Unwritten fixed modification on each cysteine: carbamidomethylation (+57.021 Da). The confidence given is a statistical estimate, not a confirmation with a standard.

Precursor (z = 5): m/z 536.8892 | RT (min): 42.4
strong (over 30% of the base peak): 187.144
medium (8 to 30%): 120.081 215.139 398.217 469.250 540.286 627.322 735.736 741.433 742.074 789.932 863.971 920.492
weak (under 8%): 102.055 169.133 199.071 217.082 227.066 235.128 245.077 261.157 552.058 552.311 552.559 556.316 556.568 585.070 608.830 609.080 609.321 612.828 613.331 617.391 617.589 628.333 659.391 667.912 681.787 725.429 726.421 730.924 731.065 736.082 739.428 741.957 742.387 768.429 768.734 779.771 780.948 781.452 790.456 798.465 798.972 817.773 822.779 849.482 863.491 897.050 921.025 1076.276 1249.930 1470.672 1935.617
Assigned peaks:
261.16 y2 +NK
398.22 y3 +H
469.25 y4 +A
235.13 y4 2+
540.29 y5 +A
627.32 y6 +S
822.78 y22 3+
215.14 b2 +TL
609.32 y6-H2O
628.33 y12-NH3 2+
187.14 a2
217.08 internal-ED-CO
227.07 internal-ED-H2O
245.08 internal-ED
102.06 imm. E
120.08 imm. F
Candidates:
1) TLEDPDLNVRRVALVTFNSAAHNK	good
Modifications: none; Monoisotopic mass: 2679.4093 Da; Precursor error: +0.1 ppm; Share of listed intensity explained: 49%; Observed mass: 2679.410 Da

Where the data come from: Species: Homo sapiens. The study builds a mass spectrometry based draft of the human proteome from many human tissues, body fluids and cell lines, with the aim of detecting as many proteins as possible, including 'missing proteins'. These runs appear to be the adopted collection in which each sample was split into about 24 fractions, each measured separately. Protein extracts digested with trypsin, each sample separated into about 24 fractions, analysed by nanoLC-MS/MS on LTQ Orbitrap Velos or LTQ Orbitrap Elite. Proteolysis was carried out with trypsin. The method of fragmentation was HCD.